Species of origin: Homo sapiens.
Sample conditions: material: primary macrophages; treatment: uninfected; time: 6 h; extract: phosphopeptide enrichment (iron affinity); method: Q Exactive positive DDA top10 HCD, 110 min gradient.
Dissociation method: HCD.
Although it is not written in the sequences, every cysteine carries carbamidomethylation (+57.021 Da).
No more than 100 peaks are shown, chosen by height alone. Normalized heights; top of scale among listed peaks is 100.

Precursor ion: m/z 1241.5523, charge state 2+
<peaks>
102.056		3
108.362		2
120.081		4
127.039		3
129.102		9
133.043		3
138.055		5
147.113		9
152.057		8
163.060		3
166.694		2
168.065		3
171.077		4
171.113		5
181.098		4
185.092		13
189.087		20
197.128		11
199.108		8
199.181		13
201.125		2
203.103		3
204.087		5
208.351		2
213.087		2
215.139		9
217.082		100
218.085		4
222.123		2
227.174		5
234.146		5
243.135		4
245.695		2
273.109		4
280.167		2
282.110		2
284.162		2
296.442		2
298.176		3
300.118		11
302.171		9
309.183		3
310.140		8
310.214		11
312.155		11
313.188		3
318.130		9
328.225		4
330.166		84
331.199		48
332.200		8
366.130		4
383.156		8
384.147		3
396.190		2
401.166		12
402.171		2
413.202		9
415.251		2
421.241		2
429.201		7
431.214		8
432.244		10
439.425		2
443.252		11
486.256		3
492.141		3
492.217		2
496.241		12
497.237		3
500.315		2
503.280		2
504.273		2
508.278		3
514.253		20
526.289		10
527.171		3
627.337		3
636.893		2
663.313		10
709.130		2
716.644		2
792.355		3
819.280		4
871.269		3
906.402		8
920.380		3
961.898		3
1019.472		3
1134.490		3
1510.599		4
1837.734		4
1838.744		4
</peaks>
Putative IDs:
1. SEIITTPTETCDDINECATPSK | 99%
PTMs: only the fixed ones | Calculated mass: 2481.0887 Da | Precursor mass error: +0.5 ppm | From protein: Adhesion G protein-coupled receptor E5 (ADGRE5, P48960) | Location: 52-73 | Precursor neutral mass: 2481.090 Da | Residues whose order the peaks leave open: S1-E2, P7-E9, T10-D12
What each peak is: 217.082 is b2+, 330.166 is b3+, 331.199 is y3+, 189.087 is a2+, 199.181 is internal II-CO, 185.092 is internal PS, 197.128 is internal IT-H2O, 310.214 is internal IIT-H2O, 443.252 is b4+, 312.155 is b3-H2O+, 432.244 is y4+, 663.313 is y6+, 526.289 is b5-H2O+, 147.113 is y1+, 302.171 is a3+, 215.139 is internal IT, 129.102 is y1-H2O+, 332.200 is y3+ M+1, 199.108 is internal TP, 906.402 is y8+, 227.174 is internal II, 171.113 is internal TP-CO, 234.146 is y2+, 181.098 is internal TP-H2O, 218.085 is b2+ M+1, 328.225 is internal IIT, 1838.744 is y16+ M+1, 1510.599 is y13+, 1837.734 is y16+, 243.135 is internal EI, 1019.472 is y9+, 486.256 is y5-NH3+, 492.141 is internal TCDD, 627.337 is b6-H2O+, 313.188 is y3-H2O+, 133.043 is imm. C(cam), 792.355 is y7+, 102.056 is imm. E, 203.103 is internal TT, 1134.490 is y10+, 415.251 is a4+, 503.280 is y5+